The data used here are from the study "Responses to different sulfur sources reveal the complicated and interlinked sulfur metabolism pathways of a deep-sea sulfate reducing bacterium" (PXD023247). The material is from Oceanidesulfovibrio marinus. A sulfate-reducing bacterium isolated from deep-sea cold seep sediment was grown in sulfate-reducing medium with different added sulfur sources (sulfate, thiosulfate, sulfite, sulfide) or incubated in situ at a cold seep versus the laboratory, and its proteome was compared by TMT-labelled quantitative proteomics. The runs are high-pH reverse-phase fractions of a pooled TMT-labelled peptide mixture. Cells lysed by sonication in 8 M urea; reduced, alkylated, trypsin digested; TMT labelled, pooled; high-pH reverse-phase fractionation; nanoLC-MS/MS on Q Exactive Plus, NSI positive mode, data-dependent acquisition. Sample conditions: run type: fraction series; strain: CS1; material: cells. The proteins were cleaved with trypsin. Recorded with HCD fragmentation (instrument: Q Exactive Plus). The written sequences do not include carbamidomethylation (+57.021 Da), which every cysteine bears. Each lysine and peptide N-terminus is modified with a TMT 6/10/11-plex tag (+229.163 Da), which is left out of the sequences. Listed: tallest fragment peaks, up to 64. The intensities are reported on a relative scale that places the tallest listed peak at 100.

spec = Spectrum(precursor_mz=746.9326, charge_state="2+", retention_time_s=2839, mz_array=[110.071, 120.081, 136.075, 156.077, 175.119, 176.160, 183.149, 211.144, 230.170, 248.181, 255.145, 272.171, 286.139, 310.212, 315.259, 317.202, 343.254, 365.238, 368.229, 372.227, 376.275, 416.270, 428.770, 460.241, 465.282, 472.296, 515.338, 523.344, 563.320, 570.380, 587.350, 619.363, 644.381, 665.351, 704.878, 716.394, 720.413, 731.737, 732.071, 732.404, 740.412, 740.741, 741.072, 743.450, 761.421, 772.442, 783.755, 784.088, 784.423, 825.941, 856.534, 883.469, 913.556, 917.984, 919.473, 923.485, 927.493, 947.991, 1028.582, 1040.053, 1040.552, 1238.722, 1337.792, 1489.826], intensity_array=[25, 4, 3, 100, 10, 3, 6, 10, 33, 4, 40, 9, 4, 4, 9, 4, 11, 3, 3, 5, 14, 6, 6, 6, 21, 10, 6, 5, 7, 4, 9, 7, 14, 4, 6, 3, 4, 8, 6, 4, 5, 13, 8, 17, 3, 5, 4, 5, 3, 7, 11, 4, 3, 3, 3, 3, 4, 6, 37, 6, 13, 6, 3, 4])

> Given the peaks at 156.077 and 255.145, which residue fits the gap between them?
The gap comes to 99.068. The residue that fits is valine (V), residue mass 99.068.

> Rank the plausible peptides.
SVVEVIGDPLVH, 0.99

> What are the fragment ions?
  110.071 imm. H
  156.077 y_1
  183.149 int(PL-CO)
  211.144 int(PL)
  230.170 whole tag
  255.145 y_2
  286.139 int(IGD)
  310.212 int(PLV)
  317.202 b_1
  368.229 y_3
  416.270 b_2
  465.282 y_4
  515.338 b_3
  644.381 b_4
  732.404 y_7-H2O
  743.450 b_5
  856.534 b_6
  913.556 b_7
  1028.582 b_8
  1238.722 b_10
  1337.792 b_11

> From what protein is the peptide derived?
Chemotaxis protein CheA (E8L03_05850, A0ABX6ND03), residues 705 to 716.